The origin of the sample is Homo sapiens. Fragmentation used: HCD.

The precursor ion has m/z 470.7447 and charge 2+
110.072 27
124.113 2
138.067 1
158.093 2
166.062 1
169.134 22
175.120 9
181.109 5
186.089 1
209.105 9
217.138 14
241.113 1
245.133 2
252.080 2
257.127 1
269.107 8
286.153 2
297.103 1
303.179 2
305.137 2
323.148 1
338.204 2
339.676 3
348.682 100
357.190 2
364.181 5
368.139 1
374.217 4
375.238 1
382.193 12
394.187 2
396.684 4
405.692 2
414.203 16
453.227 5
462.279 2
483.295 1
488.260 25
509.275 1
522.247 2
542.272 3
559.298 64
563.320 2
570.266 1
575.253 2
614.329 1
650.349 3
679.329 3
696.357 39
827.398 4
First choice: LMHANAQR
Probability: 0.99
Mods: none | Calculated monoisotopic mass: 939.4709 Da | Precursor mass error: +4.2 ppm | Share of listed intensity explained: 86% | Bonds covered: 7 of 7 | Species: Homo sapiens | Residues whose order the peaks leave open: none
Interpreted peaks:
110.072 27 H immonium
124.113 2 ?
138.067 1 ?
158.093 2 y(1)-NH3
166.062 1 ?
169.134 22 ?
175.120 9 y(1)
181.109 5 internal HA-CO
186.089 1 internal AN
209.105 9 internal HA
217.138 14 a(2)
241.113 1 internal MH-CO
245.133 2 b(2)
252.080 2 ?
257.127 1 internal ANA
269.107 8 internal MH
286.153 2 y(2)-NH3
297.103 1 ?
303.179 2 y(2)
305.137 2 ?
323.148 1 internal HAN
338.204 2 ?
339.676 3 ?
348.682 100 y(6)++
357.190 2 y(3)-NH3
364.181 5 b(3)-H2O
368.139 1 ?
374.217 4 y(3)
375.238 1 ?
382.193 12 b(3)
394.187 2 internal HANA
396.684 4 ?
405.692 2 y(7)-NH3++
414.203 16 y(7)++
453.227 5 b(4)
462.279 2 ?
483.295 1 ?
488.260 25 y(4)
509.275 1 ?
522.247 2 ?
542.272 3 y(5)-NH3
559.298 64 y(5)
563.320 2 ?
570.266 1 ?
575.253 2 ?
614.329 1 ?
650.349 3 ?
679.329 3 y(6)-NH3
696.357 39 y(6)
827.398 4 y(7)